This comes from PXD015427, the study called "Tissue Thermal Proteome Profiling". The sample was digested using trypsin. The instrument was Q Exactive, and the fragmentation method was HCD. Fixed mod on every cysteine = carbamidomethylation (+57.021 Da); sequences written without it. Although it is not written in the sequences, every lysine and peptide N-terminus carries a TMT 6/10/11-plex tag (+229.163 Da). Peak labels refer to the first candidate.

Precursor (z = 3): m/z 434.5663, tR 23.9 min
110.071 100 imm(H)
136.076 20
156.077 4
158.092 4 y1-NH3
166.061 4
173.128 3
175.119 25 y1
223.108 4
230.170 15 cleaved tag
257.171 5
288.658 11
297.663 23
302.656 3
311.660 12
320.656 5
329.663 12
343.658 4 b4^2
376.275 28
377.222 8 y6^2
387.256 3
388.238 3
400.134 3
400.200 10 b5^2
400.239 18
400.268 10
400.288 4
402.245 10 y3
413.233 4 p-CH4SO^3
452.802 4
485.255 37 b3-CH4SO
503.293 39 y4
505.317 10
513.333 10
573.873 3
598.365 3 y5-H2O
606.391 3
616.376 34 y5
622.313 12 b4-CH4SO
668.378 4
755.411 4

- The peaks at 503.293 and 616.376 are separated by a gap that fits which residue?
  The match is leucine or isoleucine (L/I): gap 113.083, residue mass 113.084.

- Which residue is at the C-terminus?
  Residue: arginine (R).

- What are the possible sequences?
    M[+15.9949]GN[+0.9840]HLTNLR, probability 95%

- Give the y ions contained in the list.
  y1, y3, y4, y5 and y6.

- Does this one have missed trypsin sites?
  None present.

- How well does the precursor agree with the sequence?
  Against the calculated m/z of 434.5660, the error is +0.8 ppm.

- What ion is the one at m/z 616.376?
  m/z 616.376, ion y5, the last 5 residues (LTNLR), charge 1+.